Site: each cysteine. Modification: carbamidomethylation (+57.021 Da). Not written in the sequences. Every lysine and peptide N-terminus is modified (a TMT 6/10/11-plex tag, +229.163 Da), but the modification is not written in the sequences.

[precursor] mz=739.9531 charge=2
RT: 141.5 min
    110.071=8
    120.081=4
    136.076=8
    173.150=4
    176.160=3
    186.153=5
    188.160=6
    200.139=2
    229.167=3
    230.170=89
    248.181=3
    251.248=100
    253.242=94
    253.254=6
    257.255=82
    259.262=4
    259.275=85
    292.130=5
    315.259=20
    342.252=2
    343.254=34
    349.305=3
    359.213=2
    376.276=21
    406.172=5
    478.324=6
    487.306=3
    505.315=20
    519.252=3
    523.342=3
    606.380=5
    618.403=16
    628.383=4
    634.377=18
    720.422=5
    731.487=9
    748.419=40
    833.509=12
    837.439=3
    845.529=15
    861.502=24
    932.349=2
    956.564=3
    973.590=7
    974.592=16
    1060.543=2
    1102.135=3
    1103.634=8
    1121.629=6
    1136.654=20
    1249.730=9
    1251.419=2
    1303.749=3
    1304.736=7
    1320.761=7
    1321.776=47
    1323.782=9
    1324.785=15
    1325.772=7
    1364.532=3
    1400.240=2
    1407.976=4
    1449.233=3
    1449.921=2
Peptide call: LYQNLLEK
Confidence in the match: 99%
Next best: none found
Elemental formula: C63[13C]8H117N13[15N]2O18; Calculated mass: 1477.8910 Da; Mass error: +0.4 ppm; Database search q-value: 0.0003
What each peak is: 136.08 Y immonium | 230.17 intact tag | 315.26 a1 | 343.25 b1 | 376.28 y1 | 406.17 int YQN | 478.32 a2 | 487.31 y2-H2O | 505.32 y2 | 606.38 a3 | 618.40 y3 | 634.38 b3 | 720.42 a4 | 731.49 y4 | 748.42 b4 | 833.51 a5 | 845.53 y5 | 861.50 b5 | 973.59 y6 | 974.59 b6 | 1103.63 b7 | 1136.65 y7

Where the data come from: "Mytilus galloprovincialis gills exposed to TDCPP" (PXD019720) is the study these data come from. The sample was taken from Mytilus galloprovincialis. Conditions of this sample: run type: fraction series; material: gills; mixed conditions: control, solvent control (acetone) and TDCPP 10 µg/L at 7 and 28 days; extract: high pH reversed-phase peptide fraction; fraction: fraction 6. Proteolysis was carried out with trypsin. Source instrument: LTQ Orbitrap Elite.